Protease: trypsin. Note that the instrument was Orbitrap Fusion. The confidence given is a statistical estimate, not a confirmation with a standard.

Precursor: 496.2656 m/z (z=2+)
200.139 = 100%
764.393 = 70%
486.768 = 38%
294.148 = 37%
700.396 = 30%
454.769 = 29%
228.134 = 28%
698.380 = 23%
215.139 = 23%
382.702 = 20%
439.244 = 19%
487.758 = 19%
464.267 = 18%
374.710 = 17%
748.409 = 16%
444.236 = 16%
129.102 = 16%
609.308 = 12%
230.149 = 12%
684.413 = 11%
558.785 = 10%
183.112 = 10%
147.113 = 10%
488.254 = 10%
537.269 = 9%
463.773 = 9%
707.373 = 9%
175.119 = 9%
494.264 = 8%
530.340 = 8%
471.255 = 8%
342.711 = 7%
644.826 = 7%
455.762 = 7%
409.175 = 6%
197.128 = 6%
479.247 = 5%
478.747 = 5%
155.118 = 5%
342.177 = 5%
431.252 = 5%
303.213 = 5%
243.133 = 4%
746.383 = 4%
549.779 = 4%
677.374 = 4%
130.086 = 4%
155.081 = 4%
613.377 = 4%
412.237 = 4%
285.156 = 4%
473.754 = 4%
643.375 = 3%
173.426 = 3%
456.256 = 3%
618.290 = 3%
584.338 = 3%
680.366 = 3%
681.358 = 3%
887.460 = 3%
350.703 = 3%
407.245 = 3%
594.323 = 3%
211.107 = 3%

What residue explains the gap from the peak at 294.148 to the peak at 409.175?
It works out to 115.027, which fits aspartate (D) (residue mass 115.027).

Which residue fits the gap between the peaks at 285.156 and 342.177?
Measured gap 57.021 versus residue mass 57.021: a match to glycine (G).

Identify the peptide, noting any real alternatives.
1. NLGGIKDM[+15.9949]K, 0.99

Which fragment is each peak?
129.102 y1-H2O; 130.086 y1-NH3; 147.113 y1; 200.139 a2; 211.107 b2-NH3; 228.134 b2; 230.149 y2-CH4SO; 285.156 b3; 294.148 y2; 342.177 b4; 350.703 y7-CH4SO^2+; 382.702 y7^2+; 407.245 y8-CH4SO^2+; 409.175 y3; 439.244 y8^2+; 464.267 p-CH4SO^2+; 537.269 y4; 643.375 y6-CH4SO; 680.366 b7-H2O; 681.358 b7-NH3; 698.380 b7; 700.396 y7-CH4SO; 707.373 y6; 746.383 y7-H2O; 764.393 y7

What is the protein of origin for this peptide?
Small ribosomal subunit protein uS2 (rpsB, A0A3E2VI30, Enterocloster citroniae), residues 147 to 155 (not unique: other genes encoding it, 2).